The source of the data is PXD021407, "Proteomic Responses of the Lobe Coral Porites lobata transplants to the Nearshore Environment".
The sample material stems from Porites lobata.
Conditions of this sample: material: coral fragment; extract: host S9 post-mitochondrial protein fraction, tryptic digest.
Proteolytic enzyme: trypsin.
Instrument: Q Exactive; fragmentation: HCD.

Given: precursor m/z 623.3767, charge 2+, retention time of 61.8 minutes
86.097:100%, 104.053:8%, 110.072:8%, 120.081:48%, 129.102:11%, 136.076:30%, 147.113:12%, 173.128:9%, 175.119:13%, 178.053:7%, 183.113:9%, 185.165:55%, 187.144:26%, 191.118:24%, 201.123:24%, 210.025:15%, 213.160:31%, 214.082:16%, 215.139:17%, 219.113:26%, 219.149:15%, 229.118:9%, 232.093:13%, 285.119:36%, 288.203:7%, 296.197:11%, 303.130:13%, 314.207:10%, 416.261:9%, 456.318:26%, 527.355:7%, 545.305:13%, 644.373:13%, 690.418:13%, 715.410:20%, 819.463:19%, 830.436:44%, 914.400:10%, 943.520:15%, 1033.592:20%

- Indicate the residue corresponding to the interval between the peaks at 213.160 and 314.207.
  Observed 101.047, residue mass 101.048, matched to threonine (T).

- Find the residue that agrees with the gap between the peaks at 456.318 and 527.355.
  The step is 71.037; alanine (A) has residue mass 71.037 and matches it.

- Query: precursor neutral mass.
  Multiplying (m/z − 1.00728) by 2 gives a neutral mass of 1244.739 Da.

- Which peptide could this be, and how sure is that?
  {"IVTLEYAPIVK": "confident"}

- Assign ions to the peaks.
  imm L/I: 86.097
a2: 185.165
b2: 213.160
imm Y: 136.076
y4: 456.318
int(TL-CO): 187.144
int(VT): 201.123
y9: 1033.592
y7: 819.463
int(TL): 215.139
y6: 690.418
y1: 147.113
b3-H2O: 296.197
y1-H2O: 129.102
b3: 314.207
int(VT-H2O): 183.113
int(VT-CO): 173.128
y5: 527.355

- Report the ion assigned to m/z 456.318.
  That peak, m/z 456.318, is y4: the last 4 residues (PIVK), charge 1+.

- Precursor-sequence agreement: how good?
  The theoretical value, m/z 623.3763, yields a relative error of +0.7 ppm.

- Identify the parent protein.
  ZP domain-containing protein (PLOB_00047135, A0ABN8PSH2), residues 144 to 154.

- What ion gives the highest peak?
  Ion: imm L/I. m/z: 86.097. Corresponds to the immonium ion of leucine or isoleucine.